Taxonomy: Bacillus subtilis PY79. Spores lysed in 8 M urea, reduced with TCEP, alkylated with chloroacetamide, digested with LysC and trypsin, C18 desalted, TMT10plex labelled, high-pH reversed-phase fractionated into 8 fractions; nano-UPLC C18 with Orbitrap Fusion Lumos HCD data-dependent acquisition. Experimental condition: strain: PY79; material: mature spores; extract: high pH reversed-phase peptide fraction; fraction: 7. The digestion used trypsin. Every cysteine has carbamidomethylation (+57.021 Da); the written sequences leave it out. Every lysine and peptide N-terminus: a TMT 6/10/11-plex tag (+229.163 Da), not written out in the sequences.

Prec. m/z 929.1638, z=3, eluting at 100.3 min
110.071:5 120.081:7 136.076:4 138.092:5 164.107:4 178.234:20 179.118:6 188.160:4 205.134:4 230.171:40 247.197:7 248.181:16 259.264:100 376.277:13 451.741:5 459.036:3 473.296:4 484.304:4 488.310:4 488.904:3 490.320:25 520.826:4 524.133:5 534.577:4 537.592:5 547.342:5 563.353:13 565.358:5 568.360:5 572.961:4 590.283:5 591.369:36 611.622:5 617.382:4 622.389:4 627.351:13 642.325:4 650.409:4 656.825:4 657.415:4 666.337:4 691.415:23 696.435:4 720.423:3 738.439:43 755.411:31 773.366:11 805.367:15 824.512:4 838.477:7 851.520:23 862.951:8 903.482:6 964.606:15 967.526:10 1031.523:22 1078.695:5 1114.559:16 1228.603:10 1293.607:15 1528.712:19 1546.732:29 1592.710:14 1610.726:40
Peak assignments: 376.277 -> y1 +K, 490.320 -> y2 +N, 591.369 -> y3 +T, 738.439 -> y4 +F, 851.520 -> y5 +L, 964.606 -> y6 +L, 627.351 -> b3 +M[Oxidation]LH, 755.411 -> b4 +Q, 451.741 -> b5++ +F, 1031.523 -> b6 +E, 805.367 -> b11++, 473.296 -> y2-NH3, 720.423 -> y4-H2O, 563.353 -> b3-CH4SO, 691.415 -> b4-CH4SO, 838.477 -> b5-CH4SO, 967.526 -> b6-CH4SO, 1114.559 -> b7-CH4SO, 1228.603 -> b8-CH4SO, 1592.710 -> b11-NH3, 110.071 -> immonium H, 120.081 -> immonium F, 230.171 -> whole tag
Hits:
#1 M[Oxidation]LHQFEM[Oxidation]NTTDVLLLFTNK | 99%
Chemical formula: C119[13C]8H203N27[15N]2O36S2
Calculated monoisotopic mass: 2784.4596 Da
Precursor mass error: +3.6 ppm
Bonds covered: 11 of 18
Order not fixed by the main ion series: M1-H3, M7-D11, V12-L13